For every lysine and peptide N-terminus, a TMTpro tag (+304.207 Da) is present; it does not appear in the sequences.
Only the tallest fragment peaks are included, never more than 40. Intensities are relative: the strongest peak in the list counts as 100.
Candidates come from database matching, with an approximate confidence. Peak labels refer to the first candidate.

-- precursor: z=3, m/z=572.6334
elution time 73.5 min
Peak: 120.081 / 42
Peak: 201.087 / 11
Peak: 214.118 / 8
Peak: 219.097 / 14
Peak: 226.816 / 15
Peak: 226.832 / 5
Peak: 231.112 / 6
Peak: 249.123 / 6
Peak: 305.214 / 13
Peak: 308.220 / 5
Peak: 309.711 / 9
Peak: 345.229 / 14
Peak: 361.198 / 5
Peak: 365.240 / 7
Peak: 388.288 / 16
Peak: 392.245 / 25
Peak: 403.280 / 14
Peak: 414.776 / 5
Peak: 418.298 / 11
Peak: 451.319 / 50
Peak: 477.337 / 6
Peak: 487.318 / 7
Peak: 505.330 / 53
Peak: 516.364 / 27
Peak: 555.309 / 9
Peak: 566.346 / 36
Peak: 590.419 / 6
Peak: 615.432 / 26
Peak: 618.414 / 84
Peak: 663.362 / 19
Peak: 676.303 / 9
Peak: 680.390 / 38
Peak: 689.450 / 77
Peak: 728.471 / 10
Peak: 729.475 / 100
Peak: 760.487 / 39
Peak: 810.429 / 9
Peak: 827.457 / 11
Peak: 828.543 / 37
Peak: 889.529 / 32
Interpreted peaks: y2 +WR (361.20), y5 +ADE (676.30), b1 +L (418.30), cleaved tag (305.21)
Peptide: LWIDAHADEWR, good
Mods: only the fixed ones; Molecular formula: C73[13C]7H115N19[15N]2O21; Mass error: +1.8 ppm; Bonds covered: 3 of 10; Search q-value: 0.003; Protein: Cis/trans isomerase (cti, Q6MMH8); Location: 111-121

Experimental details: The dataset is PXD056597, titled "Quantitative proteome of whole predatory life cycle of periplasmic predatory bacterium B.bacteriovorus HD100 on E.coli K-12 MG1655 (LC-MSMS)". The sample comes from Bdellovibrio bacteriovorus HD100. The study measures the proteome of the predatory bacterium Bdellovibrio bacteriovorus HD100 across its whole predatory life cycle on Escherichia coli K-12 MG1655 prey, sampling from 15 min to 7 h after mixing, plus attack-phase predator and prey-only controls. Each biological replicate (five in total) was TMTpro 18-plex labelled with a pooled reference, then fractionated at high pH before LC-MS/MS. Proteins were digested with trypsin. The experiment used Orbitrap Fusion Lumos as its mass spectrometer.